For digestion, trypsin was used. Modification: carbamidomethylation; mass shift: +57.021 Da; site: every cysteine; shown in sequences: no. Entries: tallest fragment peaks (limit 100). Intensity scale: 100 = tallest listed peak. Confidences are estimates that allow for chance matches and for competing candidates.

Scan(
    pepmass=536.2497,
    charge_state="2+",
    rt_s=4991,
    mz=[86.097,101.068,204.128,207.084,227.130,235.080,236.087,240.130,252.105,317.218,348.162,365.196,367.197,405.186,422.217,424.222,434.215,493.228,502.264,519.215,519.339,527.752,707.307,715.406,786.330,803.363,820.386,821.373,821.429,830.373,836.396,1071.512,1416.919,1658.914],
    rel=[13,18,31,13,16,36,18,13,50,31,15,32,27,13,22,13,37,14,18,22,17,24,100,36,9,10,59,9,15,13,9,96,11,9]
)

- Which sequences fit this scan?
    NHIGTDCVR [firm]

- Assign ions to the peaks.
  86.097 [Imm-L/I], 235.080 [b(2)-NH3], 252.105 [b(2)], 348.162 [b(3)-NH3], 365.196 [b(3)], 405.186 [b(4)-NH3], 422.217 [b(4)], 434.215 [y(3)], 707.307 [y(6)], 803.363 [y(7)-NH3], 820.386 [y(7)]